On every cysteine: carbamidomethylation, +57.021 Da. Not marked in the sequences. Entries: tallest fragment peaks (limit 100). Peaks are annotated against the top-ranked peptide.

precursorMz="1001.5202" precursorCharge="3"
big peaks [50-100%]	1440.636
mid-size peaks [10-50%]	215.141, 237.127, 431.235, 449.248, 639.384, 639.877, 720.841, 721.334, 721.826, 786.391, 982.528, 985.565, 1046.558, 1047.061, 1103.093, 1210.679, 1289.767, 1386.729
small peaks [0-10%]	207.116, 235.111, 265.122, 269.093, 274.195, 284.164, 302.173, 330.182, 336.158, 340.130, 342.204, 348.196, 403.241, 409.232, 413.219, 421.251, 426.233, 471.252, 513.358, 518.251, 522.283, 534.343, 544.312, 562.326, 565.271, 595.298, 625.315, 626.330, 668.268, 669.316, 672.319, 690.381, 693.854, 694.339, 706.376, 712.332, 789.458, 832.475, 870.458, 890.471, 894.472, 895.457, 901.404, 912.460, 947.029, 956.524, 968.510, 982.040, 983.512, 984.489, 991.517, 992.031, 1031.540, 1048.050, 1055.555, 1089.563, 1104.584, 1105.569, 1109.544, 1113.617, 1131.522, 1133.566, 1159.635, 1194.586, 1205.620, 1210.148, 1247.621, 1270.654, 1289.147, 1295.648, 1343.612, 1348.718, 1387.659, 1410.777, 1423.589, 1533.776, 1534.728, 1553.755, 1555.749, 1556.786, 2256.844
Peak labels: a2 at 237.127, b2 at 265.122, b3 at 336.158, y3 at 409.232, y15-H2O++ at 890.471, y8 at 894.472, y17-H2O++ at 982.528, y17++ at 991.517, y9 at 1031.540, y18-H2O++ at 1046.558, y18-NH3++ at 1047.061, y18++ at 1055.555, y10 at 1194.586, y21++ at 1205.620, b23-NH3++ at 1289.147, y11 at 1295.648
Suggested sequence: TYAQESNVQALEILFTYHGSDLLPHR [0.90]
Cleavages seen: 10 of 25
Protein match: NBAS subunit of NRZ tethering complex (NBAS, A2RRP1)
Residues: 731-756
Neutral mass: 3001.539 Da
Residues the ladder does not order: T1-Y2, Q4-E5, S6-V8, A10-F15, G19-L23, P24-R26

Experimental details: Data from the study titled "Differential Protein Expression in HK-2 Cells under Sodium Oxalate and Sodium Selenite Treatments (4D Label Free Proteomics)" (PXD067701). The sample analysed here came from Homo sapiens. The sample: strain: HK-2; material: cells; treatment: sodium oxalate. Protease for the digest: trypsin. Setup: Q Exactive, HCD.